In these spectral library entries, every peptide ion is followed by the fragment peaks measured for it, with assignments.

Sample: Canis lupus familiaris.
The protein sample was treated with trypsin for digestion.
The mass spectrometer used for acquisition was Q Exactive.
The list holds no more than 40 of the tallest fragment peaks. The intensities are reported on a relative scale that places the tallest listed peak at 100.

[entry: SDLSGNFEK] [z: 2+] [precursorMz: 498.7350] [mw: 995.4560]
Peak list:
- 115.051 [13]
- 120.081 [7] [immonium F]
- 129.102 [7] [y1-H2O]
- 130.086 [3] [y1-NH3]
- 131.082 [10]
- 136.075 [6]
- 147.113 [12] [y1]
- 157.049 [2]
- 157.061 [45]
- 173.128 [3] [int(LS-CO)]
- 175.071 [27] [a2]
- 201.123 [14] [int(LS)]
- 203.066 [38] [b2]
- 228.134 [7]
- 251.103 [13]
- 258.145 [8] [y2-H2O]
- 259.104 [9] [int(SGN)]
- 270.145 [8]
- 276.156 [10] [y2]
- 277.118 [5] [int(FE)]
- 316.150 [5] [b3]
- 319.139 [3] [int(GNF)]
- 327.201 [2]
- 357.177 [2]
- 378.178 [5]
- 406.173 [6] [int(SGNF)]
- 423.224 [15] [y3]
- 490.249 [3]
- 518.187 [3]
- 535.216 [7]
- 537.272 [5] [y4]
- 570.301 [10]
- 594.288 [39] [y5]
- 605.269 [2]
- 664.294 [3] [y6-NH3]
- 681.320 [100] [y6]
- 720.296 [8]
- 776.397 [2] [y7-H2O]
- 794.403 [43] [y7]
- 909.437 [7] [y8]
Probability: 0.99